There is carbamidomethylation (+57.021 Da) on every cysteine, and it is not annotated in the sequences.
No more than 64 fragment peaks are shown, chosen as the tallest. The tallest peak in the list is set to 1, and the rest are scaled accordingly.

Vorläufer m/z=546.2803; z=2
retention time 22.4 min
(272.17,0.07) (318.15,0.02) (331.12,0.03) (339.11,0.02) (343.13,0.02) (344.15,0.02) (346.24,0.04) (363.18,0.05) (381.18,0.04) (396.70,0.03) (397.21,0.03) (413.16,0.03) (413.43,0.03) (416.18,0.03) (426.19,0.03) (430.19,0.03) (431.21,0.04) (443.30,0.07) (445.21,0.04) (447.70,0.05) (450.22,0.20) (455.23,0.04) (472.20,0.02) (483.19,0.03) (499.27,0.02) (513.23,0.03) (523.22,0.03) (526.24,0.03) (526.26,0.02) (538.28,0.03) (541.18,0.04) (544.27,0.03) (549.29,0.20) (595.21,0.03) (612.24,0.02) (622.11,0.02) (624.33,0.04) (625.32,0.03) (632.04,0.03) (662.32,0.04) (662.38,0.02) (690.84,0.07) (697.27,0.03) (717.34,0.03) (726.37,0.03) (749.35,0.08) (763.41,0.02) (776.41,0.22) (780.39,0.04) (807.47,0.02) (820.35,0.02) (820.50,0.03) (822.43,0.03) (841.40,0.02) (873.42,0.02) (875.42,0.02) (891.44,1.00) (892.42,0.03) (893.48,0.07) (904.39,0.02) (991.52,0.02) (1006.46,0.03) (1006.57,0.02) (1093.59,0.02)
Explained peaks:
363.18 y3 +TDK
450.22 y4 +S
549.29 y5 +V
662.38 y6 +L
776.41 y7 +N
891.44 y8 +D
430.19 b4
873.42 y8-H2O
413.16 b4-NH3
526.24 b5-NH3
624.33 b6-H2O
625.32 b6-NH3
Peptide call: TVDNLVSTDK (99%)
Molecular formula: C45H78N12O19 | Theoretical neutral mass: 1090.5506 Da | Precursor error: -4.2 ppm | Bonds covered: 6 of 9 | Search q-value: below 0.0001 | Protein's organism: Flavobacterium johnsoniae | Neutral mass: 1090.546 Da | Order taken from the database: T1-V2, T8-K10

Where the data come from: Organism: Flavobacterium johnsoniae. Experimental condition: medium: CYE medium. The peptides result from digestion with trypsin. Spectra were acquired on timsTOF Pro.